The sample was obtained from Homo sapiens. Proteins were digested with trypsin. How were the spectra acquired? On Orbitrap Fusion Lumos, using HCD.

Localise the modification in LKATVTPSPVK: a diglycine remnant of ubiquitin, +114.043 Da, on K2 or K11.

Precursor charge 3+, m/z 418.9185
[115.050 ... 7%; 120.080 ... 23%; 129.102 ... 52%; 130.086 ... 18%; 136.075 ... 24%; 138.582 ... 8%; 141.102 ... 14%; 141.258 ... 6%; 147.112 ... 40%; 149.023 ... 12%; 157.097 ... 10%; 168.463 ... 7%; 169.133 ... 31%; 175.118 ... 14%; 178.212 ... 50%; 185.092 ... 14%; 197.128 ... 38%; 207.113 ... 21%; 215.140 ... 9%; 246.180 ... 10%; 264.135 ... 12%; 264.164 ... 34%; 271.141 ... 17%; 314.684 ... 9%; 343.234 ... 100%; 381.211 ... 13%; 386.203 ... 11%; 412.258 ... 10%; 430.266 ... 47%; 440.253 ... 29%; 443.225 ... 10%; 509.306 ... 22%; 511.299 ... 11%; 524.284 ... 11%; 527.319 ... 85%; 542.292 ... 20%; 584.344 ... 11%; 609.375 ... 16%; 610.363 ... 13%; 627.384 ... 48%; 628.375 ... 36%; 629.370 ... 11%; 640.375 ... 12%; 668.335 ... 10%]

Judged by y3 at 343.234, y5 at 527.319 and b5 at 627.384, the fit is to K2 and not to K11. It sits on K2: LK[+114.0429]ATVTPSPVK.

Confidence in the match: confident
Peaks accounted for: y3 = 343.23 | y5 = 527.32 | y1-H2O = 129.10 | b5 = 627.38 | y4 = 430.27 | y1 = 147.11 | int PV = 197.13 | y6 = 628.38 | y5 2+ = 264.16 | int PV-CO = 169.13 | y5-H2O = 509.31 | y1-NH3 = 130.09 | b5-H2O = 609.38 | int PS = 185.09 | b5-NH3 = 610.36 | int PSPV = 381.21 | y4-H2O = 412.26 | int PS-CO = 157.10 | y2 = 246.18 | y6 2+ = 314.68